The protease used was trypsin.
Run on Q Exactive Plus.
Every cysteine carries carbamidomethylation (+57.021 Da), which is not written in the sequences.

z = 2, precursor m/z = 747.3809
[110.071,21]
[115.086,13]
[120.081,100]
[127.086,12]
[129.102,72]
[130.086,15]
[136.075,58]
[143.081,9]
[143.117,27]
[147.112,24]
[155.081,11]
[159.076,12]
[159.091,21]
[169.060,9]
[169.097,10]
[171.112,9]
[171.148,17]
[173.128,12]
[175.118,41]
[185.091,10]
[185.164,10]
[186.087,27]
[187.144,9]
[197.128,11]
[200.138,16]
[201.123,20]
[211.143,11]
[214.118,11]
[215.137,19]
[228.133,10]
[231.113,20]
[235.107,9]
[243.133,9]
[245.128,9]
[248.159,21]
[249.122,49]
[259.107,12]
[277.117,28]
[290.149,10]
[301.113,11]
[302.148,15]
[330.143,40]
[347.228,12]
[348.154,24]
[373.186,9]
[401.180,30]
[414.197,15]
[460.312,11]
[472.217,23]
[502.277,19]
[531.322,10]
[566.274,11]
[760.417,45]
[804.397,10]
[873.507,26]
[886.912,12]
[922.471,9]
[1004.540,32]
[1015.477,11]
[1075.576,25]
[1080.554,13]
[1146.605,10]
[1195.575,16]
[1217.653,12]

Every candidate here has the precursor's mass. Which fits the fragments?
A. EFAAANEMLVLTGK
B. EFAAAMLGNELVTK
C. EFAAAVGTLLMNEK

Answer: B (EFAAAMLGNELVTK). Totals of matched b and y ions: 7 for A, 12 for B and 7 for C.

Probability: 90%
Ions assigned: 115.086 (internal-AA-CO), 120.081 (Imm-F), 129.102 (y1-H2O), 130.086 (y1-NH3), 143.081 (internal-AA), 143.117 (internal-LG-CO), 147.112 (y1), 171.112 (internal-LG), 173.128 (internal-VT-CO), 201.123 (internal-VT), 214.118 (internal-AAA), 215.137 (internal-EL-CO), 243.133 (internal-EL), 248.159 (y2), 249.122 (a2), 259.107 (b2-H2O), 277.117 (b2), 290.149 (internal-FAA), 301.113 (internal-GNE), 330.143 (b3-H2O), 347.228 (y3), 348.154 (b3), 373.186 (internal-AMLG), 401.180 (b4-H2O), 414.197 (internal-LGNE), 460.312 (y4), 472.217 (b5-H2O), 760.417 (y7), 873.507 (y8), 1004.540 (y9), 1075.576 (y10), 1146.605 (y11), 1217.653 (y12)